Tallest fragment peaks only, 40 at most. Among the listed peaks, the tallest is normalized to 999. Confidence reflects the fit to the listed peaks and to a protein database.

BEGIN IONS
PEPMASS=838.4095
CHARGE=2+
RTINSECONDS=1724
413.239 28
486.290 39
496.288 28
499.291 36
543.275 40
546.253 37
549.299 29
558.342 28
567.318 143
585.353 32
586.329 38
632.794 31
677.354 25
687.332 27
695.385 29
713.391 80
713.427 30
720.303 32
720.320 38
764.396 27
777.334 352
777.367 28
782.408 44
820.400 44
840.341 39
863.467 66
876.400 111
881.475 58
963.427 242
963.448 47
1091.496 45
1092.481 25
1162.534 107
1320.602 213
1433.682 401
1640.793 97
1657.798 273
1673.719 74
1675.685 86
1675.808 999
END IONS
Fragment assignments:
y6: 720.303
y7: 777.334
y8: 876.400
y9: 963.427
y10: 1091.496
y10++: 546.253
y11: 1162.534
y13: 1320.602
y14: 1433.682
b4: 413.239
b7: 713.391
b6-H2O: 567.318
b7-H2O: 695.385
b8-H2O: 782.408
b9-H2O: 881.475
p: 1675.808
Peptide call: EILGTAQSVGC(+57.02)NVDGR (99%)
Molecular formula: C67H114N22O26S
Precursor error: +2.9 ppm
Explained intensity: 70%
Bonds covered: 9 of 15
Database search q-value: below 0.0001
From protein: Large ribosomal subunit protein uL11 (RPL12, P30050)
Protein positions: 131-146
Organism: Homo sapiens
Measured neutral mass: 1674.804 Da
Order not fixed by the main ion series: E1-I2, C11-R16

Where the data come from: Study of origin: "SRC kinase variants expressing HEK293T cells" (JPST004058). The sample was taken from Homo sapiens. Sample details: strain: HEK293T; material: cell lysate; extract: TiO2 phosphopeptide enrichment. Enzyme used for proteolysis: trypsin.